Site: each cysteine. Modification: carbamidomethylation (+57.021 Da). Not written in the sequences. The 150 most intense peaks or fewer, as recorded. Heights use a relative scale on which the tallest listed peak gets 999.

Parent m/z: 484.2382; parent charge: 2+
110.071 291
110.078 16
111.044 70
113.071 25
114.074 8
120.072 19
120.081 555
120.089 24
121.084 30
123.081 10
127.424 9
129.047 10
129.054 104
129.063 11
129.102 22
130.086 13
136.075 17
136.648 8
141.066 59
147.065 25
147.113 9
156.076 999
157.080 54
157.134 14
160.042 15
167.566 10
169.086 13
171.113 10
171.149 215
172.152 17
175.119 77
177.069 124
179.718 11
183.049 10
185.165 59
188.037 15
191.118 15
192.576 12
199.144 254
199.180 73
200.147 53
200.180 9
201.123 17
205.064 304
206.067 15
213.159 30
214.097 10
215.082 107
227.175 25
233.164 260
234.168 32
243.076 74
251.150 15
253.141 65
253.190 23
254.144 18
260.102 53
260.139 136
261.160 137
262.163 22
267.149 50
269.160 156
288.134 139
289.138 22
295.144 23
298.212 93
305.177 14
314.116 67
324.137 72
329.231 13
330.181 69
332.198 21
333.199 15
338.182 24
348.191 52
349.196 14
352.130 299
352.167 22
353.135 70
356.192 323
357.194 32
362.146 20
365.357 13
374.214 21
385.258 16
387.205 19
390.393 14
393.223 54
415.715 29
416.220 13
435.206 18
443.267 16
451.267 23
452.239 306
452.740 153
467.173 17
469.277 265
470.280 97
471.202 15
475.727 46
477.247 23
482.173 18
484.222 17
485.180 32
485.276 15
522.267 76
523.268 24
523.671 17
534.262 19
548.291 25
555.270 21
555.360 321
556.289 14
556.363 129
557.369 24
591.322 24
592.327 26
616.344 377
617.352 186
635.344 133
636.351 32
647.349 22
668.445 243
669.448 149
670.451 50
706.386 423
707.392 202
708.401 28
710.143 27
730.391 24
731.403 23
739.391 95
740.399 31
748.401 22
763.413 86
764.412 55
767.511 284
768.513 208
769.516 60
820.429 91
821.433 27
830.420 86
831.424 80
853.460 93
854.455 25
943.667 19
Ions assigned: 110.071 -> imm H, 120.081 -> imm F, 121.084 -> imm F iso1, 141.066 -> b2-CH4SO, 156.076 -> y1, 157.080 -> y1 iso1, 177.069 -> a2, 201.123 -> int LS, 205.064 -> b2, 206.067 -> b2 iso1, 233.164 -> int FL-CO, 234.168 -> int FL-CO iso1, 251.150 -> y2-H2O, 261.160 -> int FL, 262.163 -> int FL iso1, 267.149 -> int FF-CO, 269.160 -> y2, 288.134 -> b3-CH4SO, 289.138 -> b3-CH4SO iso1, 295.144 -> int FF, 324.137 -> a3, 330.181 -> int FLS-H2O, 338.182 -> y3-H2O, 348.191 -> int FLS, 349.196 -> int FLS iso1, 352.130 -> b3, 352.167 -> int GFF, 353.135 -> b3 iso1, 356.192 -> y3, 357.194 -> y3 iso1, 451.267 -> y4-H2O, 452.239 -> precursor-CH4SO²⁺, 452.740 -> precursor-CH4SO²⁺ iso1, 469.277 -> y4, 470.280 -> y4 iso1, 475.727 -> precursor-NH3²⁺, 616.344 -> y5, 617.352 -> y5 iso1, 748.401 -> b7-CH4SO, 763.413 -> y6, 764.412 -> y6 iso1, 820.429 -> y7, 821.433 -> y7 iso1
Sequence: M(ox)GFFLSLH
Conf.: almost certain
Alternative assignments: none found
Mods: oxidation on M1
Chemical formula: C46H66N10O11S
Theoretical neutral mass: 966.4633 Da
Bond coverage: 7 of 7
Source protein: Protein AAR2 homolog (AAR2, Q9Y312)
Protein positions: 75-82
Precursor neutral mass: 966.462 Da
Order not shown by the fragments: none

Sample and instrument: The sample was obtained from Homo sapiens. How were the ions fragmented? By HCD.